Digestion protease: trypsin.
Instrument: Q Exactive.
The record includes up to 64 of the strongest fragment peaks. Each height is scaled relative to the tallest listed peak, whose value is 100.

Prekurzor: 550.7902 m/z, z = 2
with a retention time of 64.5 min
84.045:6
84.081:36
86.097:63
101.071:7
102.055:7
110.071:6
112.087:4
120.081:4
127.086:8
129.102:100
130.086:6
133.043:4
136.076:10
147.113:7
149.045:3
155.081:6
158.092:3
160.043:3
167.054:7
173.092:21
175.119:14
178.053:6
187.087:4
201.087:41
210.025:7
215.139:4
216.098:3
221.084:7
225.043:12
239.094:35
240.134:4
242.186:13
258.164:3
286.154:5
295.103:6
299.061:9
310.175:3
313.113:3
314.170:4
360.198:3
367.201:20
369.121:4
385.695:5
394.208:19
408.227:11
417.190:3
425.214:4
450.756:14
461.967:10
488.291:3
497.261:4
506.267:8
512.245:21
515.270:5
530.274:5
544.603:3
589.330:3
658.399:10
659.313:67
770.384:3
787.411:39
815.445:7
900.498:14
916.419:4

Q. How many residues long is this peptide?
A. A total of 9 residues.

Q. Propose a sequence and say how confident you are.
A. AEIKFSSYR - 99%

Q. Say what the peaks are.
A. 659.313 = y5 | 86.097 = immonium L/I | 201.087 = b2 | 787.411 = y6 | 84.081 = immonium K-NH3 | 512.245 = y4 | 173.092 = a2 | 394.208 = y6^2 | 175.119 = y1 | 900.498 = y7 | 242.186 = int(IK) | 136.076 = immonium Y | 506.267 = y8-H2O^2 | 102.055 = immonium E | 84.045 = immonium E-H2O | 385.695 = y6-NH3^2 | 515.270 = y8^2 | 425.214 = y3 | 120.081 = immonium F | 112.087 = immonium R-NH3 | 314.170 = b3 | 770.384 = y6-NH3 | 158.092 = y1-NH3 | 589.330 = b5